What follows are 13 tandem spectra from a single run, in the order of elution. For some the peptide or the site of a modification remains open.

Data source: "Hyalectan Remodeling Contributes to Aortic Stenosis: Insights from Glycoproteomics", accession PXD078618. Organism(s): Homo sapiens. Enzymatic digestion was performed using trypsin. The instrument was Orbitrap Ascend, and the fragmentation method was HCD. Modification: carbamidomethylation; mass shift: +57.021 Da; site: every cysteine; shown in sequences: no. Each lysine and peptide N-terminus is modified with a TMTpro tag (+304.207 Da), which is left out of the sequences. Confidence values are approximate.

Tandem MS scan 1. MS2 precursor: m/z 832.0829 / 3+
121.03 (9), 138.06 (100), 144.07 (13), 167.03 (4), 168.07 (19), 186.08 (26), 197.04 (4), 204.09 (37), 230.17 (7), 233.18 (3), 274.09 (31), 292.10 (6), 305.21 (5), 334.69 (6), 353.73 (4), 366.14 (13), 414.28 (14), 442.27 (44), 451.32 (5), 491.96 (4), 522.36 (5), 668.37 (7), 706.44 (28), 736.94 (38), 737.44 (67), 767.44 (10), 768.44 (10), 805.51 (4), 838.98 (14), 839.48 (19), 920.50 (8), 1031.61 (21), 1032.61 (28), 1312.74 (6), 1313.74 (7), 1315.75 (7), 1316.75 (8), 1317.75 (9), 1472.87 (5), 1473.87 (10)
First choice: HPEVPS(+1021.36)AK - 0.90
Mods: O-linked sugar of composition HexNAc2Hex2NeuAc1 on S6 | Measured neutral mass: 2493.227 Da
Marked peaks: y1 at 451.32, y2 at 522.36, y4 at 706.44, y4++ at 353.73, y5 at 805.51, y7 at 1031.61, b1 at 442.27, b3 at 668.37, b3++ at 334.69, b4 at 767.44, a1 at 414.28, ox HexNAc fragment at 138.06, ox HexNAc fragment at 144.07, ox HexNAc-2H2O at 168.07, ox HexNAc-H2O at 186.08, ox HexNAc at 204.09, ox NeuAc-H2O at 274.09, ox NeuAc at 292.10, ox HexHexNAc at 366.14, Y0++ at 736.94, Y0 at 1472.87, whole tag at 305.21, Y0++ isotope at 737.44

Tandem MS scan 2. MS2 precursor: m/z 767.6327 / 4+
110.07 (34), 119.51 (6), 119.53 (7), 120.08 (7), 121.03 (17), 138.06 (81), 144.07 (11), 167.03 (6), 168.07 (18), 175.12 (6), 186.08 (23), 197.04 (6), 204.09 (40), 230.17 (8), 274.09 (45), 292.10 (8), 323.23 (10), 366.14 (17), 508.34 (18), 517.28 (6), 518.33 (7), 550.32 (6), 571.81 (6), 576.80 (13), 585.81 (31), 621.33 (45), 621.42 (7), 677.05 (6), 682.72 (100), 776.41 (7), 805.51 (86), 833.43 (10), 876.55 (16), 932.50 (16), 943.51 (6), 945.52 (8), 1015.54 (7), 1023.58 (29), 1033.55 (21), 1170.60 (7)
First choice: STGPEGVTHAPSLGK, carrying O-linked sugar of composition HexNAc2Hex2NeuAc1 (+1021.360 Da) at an undetermined site - 0.90
Measured neutral mass: 3066.502 Da
Marked peaks: y2 at 508.34, y3 at 621.42, y5 at 805.51, y6 at 876.55, b3 at 550.32, b5 at 776.41, b6 at 833.43, b7 at 932.50, b8 at 1033.55, b9 at 1170.60, b9++ at 585.81, b10++ at 621.33, b8-H2O at 1015.54, b9-H2O++ at 576.80, ox HexNAc fragment at 138.06, ox HexNAc fragment at 144.07, ox HexNAc-2H2O at 168.07, ox HexNAc-H2O at 186.08, ox HexNAc at 204.09, ox NeuAc-H2O at 274.09, ox NeuAc at 292.10, ox HexHexNAc at 366.14, Y0+++ at 682.72, Y0++ at 1023.58, imm H at 110.07

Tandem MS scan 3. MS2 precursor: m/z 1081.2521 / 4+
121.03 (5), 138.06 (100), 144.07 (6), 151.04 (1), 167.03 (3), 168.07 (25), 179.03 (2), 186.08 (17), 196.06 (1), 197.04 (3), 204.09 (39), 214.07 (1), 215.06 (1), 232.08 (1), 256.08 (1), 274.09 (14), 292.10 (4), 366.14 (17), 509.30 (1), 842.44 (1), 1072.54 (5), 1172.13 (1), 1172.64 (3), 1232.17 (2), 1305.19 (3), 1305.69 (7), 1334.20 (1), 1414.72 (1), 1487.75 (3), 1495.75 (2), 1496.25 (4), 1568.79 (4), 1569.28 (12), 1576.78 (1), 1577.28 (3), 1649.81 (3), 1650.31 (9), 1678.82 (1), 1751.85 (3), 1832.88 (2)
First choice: no confident match
Measured neutral mass: 4320.979 Da

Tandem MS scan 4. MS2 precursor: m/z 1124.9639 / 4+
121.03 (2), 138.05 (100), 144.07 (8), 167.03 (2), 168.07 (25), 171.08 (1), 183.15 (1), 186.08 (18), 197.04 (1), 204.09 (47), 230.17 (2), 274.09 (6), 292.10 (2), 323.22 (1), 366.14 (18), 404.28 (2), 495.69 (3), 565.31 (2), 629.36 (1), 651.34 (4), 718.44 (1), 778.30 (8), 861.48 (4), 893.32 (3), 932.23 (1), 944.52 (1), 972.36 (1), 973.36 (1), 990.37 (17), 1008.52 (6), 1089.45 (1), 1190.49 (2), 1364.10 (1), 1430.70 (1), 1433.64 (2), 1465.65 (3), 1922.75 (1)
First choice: VSCPIM(+15.99)PCSNATVPDGECCPR, glycosylated (about 1769 Da of glycan, composition uncertain), taking the precursor as the M+1 isotope peak - 0.90
Measured neutral mass: 4495.826 Da
Marked peaks: y6 at 778.30, y7 at 893.32, y8 at 990.37, y8++ at 495.69, y9 at 1089.45, y10 at 1190.49, b1 at 404.28, b3 at 651.34, b5 at 861.48, b6 at 1008.52, y8-H2O at 972.36, b6-CH4SO at 944.52, ox HexNAc fragment at 138.05, ox HexNAc fragment at 144.07, ox HexNAc-2H2O at 168.07, ox HexNAc-H2O at 186.08, ox HexNAc at 204.09, ox HexHexNAc at 366.14, Y0++ at 1364.10, Y1++ at 1465.65, y8-H2O isotope at 973.36

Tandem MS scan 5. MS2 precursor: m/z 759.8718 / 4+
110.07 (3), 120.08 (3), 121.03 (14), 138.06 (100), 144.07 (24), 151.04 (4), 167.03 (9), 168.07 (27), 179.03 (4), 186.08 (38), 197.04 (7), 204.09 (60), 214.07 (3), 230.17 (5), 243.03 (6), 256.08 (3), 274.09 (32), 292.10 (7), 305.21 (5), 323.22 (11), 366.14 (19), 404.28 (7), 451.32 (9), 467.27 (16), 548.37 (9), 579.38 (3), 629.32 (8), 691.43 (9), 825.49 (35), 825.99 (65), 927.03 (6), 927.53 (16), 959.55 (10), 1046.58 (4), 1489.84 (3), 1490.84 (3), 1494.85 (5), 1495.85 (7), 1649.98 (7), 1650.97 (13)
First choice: VSLSPGPEQK + O-linked sugar of composition HexNAc3Hex3NeuAc1 (+1386.492 Da) (site open) - 0.90
Measured neutral mass: 3035.458 Da
Marked peaks: y1 at 451.32, y2 at 579.38, y6 at 959.55, y7 at 1046.58, b1 at 404.28, b4 at 691.43, ox HexNAc fragment at 138.06, ox HexNAc fragment at 144.07, ox HexNAc-2H2O at 168.07, ox HexNAc-H2O at 186.08, ox HexNAc at 204.09, ox NeuAc-H2O at 274.09, ox NeuAc at 292.10, ox HexHexNAc at 366.14, Y0++ at 825.49, Y1++ at 927.03, Y0 at 1649.98, whole tag at 305.21, Y0++ isotope at 825.99, Y0 isotope at 1650.97

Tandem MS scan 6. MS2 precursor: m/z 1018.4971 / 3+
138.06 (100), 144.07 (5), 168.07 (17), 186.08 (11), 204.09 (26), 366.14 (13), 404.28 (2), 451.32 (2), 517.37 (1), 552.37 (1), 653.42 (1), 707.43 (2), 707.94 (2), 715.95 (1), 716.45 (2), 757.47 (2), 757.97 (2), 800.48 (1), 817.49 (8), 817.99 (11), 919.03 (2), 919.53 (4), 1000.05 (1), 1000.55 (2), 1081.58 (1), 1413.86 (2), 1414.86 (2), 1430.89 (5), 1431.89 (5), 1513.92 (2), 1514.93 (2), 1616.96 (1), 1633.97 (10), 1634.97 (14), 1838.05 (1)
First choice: VLN(+1622.58)FTTK - 0.90
Mods: an N-glycan of composition HexNAc4Hex5 on N3 | Measured neutral mass: 3052.469 Da
Marked peaks: y1 at 451.32, y2 at 552.37, y3 at 653.42, y4 at 800.48, b1 at 404.28, b2 at 517.37, ox HexNAc fragment at 138.06, ox HexNAc fragment at 144.07, ox HexNAc-2H2O at 168.07, ox HexNAc-H2O at 186.08, ox HexNAc at 204.09, ox HexHexNAc at 366.14, Y0++ at 715.95, Y1++ at 817.49, Y2++ at 919.03, Y3++ at 1000.05, Y0 at 1430.89, Y1 at 1633.97, Y0++ isotope at 716.45, Y1++ isotope at 817.99, Y2++ isotope at 919.53, Y3++ isotope at 1000.55, Y0 isotope at 1431.89, Y1 isotope at 1634.97

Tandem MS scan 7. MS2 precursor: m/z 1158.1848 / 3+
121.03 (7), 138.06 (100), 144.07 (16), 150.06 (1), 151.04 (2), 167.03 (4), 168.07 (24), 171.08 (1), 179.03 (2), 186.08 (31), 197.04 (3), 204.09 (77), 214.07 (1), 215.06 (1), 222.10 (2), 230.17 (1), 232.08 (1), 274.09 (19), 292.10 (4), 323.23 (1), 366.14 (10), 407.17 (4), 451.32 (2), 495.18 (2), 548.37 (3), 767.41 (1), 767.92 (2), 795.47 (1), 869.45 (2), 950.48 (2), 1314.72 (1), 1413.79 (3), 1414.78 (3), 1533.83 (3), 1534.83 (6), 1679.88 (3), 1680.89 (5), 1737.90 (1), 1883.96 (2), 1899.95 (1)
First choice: no confident match
Measured neutral mass: 3471.533 Da

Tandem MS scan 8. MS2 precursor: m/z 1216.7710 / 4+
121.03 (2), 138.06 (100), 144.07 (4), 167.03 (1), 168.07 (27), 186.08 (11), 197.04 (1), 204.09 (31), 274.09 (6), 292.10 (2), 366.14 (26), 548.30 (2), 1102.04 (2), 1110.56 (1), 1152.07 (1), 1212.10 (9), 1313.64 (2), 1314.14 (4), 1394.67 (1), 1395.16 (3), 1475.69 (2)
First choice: not identified
Measured neutral mass: 4863.055 Da

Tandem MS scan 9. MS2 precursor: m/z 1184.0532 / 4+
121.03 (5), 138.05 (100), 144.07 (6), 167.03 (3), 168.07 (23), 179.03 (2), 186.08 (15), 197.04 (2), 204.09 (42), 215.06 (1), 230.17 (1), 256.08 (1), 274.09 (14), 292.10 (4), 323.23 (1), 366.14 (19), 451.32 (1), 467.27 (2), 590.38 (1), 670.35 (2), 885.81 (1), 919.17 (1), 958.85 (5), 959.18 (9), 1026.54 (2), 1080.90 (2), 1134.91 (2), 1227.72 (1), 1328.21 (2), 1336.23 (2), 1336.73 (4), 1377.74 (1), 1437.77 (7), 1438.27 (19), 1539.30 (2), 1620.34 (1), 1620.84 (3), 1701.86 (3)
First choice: no confident match
Measured neutral mass: 4732.184 Da

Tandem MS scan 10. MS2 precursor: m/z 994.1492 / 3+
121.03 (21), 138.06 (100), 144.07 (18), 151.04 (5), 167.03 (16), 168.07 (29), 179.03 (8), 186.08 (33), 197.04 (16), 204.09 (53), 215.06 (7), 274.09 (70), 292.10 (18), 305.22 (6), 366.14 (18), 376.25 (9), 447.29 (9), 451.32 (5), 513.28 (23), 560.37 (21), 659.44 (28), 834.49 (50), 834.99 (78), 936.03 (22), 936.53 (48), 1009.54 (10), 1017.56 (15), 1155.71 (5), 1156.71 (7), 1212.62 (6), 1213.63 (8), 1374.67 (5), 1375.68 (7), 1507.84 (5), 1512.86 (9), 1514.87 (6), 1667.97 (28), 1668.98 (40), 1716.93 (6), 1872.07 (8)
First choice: no peptide assigned
Measured neutral mass: 2979.426 Da

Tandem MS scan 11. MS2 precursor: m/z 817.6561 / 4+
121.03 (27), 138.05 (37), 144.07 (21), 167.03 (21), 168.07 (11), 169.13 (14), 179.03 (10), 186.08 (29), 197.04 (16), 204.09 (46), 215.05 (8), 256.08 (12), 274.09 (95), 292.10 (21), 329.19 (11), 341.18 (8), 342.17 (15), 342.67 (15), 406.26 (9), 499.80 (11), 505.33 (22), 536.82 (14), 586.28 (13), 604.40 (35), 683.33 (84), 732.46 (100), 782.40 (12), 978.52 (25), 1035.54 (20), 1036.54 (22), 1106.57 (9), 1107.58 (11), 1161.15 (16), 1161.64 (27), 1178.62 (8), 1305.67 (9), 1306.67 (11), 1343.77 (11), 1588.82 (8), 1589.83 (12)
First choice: unknown
Measured neutral mass: 3266.595 Da

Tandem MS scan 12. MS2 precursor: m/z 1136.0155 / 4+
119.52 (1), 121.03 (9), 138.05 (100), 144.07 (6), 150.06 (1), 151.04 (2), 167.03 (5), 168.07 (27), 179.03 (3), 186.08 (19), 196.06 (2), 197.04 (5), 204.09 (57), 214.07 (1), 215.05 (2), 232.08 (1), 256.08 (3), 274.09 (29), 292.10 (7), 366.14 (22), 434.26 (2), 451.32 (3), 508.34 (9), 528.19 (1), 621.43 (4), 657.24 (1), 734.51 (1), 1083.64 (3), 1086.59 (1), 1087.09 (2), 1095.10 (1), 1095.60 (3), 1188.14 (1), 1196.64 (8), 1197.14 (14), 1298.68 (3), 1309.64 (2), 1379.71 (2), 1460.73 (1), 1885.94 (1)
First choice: EAGNITTDGYEILGK carrying about 2352 Da of N-glycan of unsettled composition - 0.90
Measured neutral mass: 4540.033 Da
Marked peaks: y1 at 451.32, y2 at 508.34, y3 at 621.43, y4 at 734.51, y7 at 1083.64, b1 at 434.26, ox HexNAc fragment at 138.05, ox HexNAc fragment at 144.07, ox HexNAc-2H2O at 168.07, ox HexNAc-H2O at 186.08, ox HexNAc at 204.09, ox NeuAc-H2O at 274.09, ox NeuAc at 292.10, ox HexHexNAc at 366.14, ox Hex2HexNAc at 528.19, ox HexHexNAcNeuAc at 657.24, Y0++ at 1095.10, Y1++ at 1196.64, Y0++ isotope at 1095.60, Y1++ isotope at 1197.14

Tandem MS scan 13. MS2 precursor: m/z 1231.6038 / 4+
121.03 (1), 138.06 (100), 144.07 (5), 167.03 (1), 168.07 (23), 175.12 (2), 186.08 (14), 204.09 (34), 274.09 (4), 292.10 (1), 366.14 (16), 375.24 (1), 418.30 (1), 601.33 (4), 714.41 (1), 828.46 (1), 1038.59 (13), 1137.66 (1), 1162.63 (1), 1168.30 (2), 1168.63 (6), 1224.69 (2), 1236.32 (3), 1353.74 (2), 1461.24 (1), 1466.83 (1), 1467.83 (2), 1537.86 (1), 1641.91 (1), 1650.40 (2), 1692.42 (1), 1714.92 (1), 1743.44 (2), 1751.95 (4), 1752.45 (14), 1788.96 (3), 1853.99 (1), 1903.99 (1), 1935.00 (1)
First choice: LNNLTFLYLDHNALESVPLNLPESLR, glycosylated (about 1623 Da of glycan, composition uncertain), taking the precursor as the M+1 isotope peak - 0.90
Measured neutral mass: 4922.386 Da
Marked peaks: y1 at 175.12, y3 at 375.24, y5 at 601.33, y6 at 714.41, y7 at 828.46, y9 at 1038.59, y10 at 1137.66, y11 at 1224.69, y12 at 1353.74, y13 at 1466.83, y14 at 1537.86, y16 at 1788.96, y17 at 1903.99, b1 at 418.30, ox HexNAc fragment at 138.06, ox HexNAc fragment at 144.07, ox HexNAc-2H2O at 168.07, ox HexNAc-H2O at 186.08, ox HexNAc at 204.09, ox HexHexNAc at 366.14, Y1+++ at 1168.30, Y0++ at 1650.40, Y1++ at 1751.95, Y1+++ isotope at 1168.63, y13 isotope at 1467.83, Y1++ isotope at 1752.45